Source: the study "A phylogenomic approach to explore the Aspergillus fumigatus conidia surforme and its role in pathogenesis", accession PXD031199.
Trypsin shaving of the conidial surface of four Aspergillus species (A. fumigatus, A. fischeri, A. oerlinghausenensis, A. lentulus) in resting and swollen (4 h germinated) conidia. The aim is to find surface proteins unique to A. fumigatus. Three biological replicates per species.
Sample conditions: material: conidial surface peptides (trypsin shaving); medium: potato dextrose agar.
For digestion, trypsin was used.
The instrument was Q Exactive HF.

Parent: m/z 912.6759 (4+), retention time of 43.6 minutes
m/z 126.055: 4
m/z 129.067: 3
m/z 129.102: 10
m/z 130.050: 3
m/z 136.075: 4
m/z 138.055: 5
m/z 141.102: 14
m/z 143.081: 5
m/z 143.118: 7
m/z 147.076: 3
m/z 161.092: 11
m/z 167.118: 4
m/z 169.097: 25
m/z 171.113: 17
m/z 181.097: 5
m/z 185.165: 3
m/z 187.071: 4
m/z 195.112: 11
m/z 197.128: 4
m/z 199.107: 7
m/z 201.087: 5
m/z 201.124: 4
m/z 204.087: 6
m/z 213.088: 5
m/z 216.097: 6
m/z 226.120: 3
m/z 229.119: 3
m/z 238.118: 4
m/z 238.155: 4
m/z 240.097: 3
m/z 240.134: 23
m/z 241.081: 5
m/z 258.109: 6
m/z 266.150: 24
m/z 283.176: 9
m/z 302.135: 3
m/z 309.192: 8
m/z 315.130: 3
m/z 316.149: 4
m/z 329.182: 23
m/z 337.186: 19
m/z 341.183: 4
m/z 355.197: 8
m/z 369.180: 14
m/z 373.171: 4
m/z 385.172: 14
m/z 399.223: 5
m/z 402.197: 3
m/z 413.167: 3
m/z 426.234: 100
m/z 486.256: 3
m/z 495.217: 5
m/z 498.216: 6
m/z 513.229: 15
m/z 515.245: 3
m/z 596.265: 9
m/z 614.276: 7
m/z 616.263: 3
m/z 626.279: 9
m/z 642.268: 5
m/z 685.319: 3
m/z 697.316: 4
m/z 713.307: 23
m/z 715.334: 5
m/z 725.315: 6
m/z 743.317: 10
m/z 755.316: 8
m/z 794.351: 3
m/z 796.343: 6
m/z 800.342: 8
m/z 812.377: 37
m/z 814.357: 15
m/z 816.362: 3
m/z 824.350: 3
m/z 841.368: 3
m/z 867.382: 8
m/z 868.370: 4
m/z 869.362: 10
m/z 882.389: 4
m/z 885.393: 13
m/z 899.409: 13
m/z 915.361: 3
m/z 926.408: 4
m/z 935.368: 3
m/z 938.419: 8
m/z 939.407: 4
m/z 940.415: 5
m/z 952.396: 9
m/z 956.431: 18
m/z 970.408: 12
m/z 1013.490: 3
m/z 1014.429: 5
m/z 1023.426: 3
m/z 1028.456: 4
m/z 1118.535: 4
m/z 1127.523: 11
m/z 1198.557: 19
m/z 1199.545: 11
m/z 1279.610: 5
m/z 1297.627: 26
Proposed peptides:
- VAIDSPGKEDDAVPTGEQTEAAAPAAEEQENTPPAAA: 90%
Molecular formula: C152H239N41O63 | Monoisotopic mass: 3646.6758 Da | Precursor neutral mass: 3646.674 Da | Residues whose order the peaks leave open: V1-A2, I3-D4, P6-D11, P14-T32, P34-A35
Fragment assignments: y2-H2O at 143.081, a2 at 143.118, y2 at 161.092, b2 at 171.113, int. AAP at 240.134, int. PPA at 266.150, int. PGK at 283.176, int. TEA at 302.135, int. GEQ at 315.130, int. IDS at 316.149, y4 at 329.182, int. PPAA at 337.186, int. VPTG at 355.197, int. PAAE at 369.180, int. KED at 373.171, int. PTGE at 385.172, b4 at 399.223, y5 at 426.234, b5 at 486.256, int. PAAEE at 498.216, int. PTGEQ at 513.229, int. PTGEQT at 614.276, int. PAAEEQ at 626.279, int. PGKEDD at 642.268, b11 at 1127.523, b12 at 1198.557, b13-H2O at 1279.610, b13 at 1297.627